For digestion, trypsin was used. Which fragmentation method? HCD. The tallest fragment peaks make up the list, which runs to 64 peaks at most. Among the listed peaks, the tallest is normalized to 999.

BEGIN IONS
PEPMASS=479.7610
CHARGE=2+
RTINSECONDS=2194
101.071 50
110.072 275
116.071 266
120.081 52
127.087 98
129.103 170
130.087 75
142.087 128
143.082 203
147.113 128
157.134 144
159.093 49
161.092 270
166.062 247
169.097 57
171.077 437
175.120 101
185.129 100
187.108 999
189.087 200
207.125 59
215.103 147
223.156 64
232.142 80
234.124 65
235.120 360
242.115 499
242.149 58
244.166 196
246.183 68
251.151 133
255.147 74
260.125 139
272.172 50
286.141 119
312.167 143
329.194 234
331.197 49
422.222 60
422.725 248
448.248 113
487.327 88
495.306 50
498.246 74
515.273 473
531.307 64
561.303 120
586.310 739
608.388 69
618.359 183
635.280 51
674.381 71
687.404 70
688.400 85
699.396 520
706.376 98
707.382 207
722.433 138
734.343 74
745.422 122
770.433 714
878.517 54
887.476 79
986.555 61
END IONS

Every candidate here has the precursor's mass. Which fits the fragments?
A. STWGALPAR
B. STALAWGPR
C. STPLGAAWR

Which one? B, STALAWGPR. b and y ions that find a matching peak: 3 for A, 9 for B and 4 for C.

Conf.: 0.99
Identified fragments: internal-AL-CO at 157.134, W immonium at 159.093, a2 at 161.092, b2-H2O at 171.077, y1 at 175.120, internal-AL at 185.129, b2 at 189.087, b3-H2O at 242.115, y2-NH3 at 255.147, b3 at 260.125, y2 at 272.172, y3-NH3 at 312.167, y3 at 329.194, y4-NH3 at 498.246, y4 at 515.273, y5 at 586.310, y6 at 699.396, y7 at 770.433